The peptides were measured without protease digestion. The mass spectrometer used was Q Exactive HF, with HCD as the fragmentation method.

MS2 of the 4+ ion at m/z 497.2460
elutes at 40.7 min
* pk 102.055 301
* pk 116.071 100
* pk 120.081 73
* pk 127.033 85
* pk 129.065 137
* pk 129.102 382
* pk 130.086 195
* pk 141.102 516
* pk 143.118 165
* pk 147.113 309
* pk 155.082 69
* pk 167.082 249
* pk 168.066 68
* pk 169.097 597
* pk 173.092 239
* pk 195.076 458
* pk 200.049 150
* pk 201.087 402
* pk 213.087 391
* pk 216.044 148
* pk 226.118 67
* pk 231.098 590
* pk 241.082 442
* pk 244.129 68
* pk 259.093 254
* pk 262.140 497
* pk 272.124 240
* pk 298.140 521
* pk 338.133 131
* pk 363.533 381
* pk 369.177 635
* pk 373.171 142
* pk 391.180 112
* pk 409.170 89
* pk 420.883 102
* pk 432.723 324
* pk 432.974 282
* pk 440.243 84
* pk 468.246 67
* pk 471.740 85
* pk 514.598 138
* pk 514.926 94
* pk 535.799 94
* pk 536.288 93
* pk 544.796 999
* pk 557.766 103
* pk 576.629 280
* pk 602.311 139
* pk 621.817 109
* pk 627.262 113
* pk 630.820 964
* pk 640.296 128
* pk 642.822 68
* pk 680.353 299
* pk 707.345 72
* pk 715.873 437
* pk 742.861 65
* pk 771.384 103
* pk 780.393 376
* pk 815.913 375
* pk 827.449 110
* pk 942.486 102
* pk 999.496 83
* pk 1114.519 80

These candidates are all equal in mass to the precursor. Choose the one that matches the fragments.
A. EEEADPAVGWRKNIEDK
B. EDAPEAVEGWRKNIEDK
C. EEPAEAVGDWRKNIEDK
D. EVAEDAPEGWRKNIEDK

Option: C; peptide: EEPAEAVGDWRKNIEDK. Matches (b and y ions) = 7 for A, 5 for B, 15 for C and 5 for D.

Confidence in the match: 99%
Ions assigned: a1 at 102.06, y1-H2O at 129.10, y1-NH3 at 130.09, int PA-CO at 141.10, y1 at 147.11, int PA at 169.10, int AE-CO at 173.09, int AE at 201.09, a2 at 231.10, b2-H2O at 241.08, y2-H2O at 244.13, b2 at 259.09, y2 at 262.14, int AEA at 272.12, int EPA at 298.14, b3-H2O at 338.13, y8+++ at 363.53, int PAEA at 369.18, y3-H2O at 373.17, y3 at 391.18, b4-H2O at 409.17, y10+++ at 420.88, y15++++ at 432.72, y15++++ M+1 at 432.97, int PAEAV at 468.25, y8-NH3++ at 536.29, y8++ at 544.80, y15+++ at 576.63, y9++ at 602.31, y10-H2O++ at 621.82, b6 at 627.26, y10++ at 630.82, y11++ at 680.35, y12++ at 715.87, y13-H2O++ at 771.38, y13++ at 780.39, y14++ at 815.91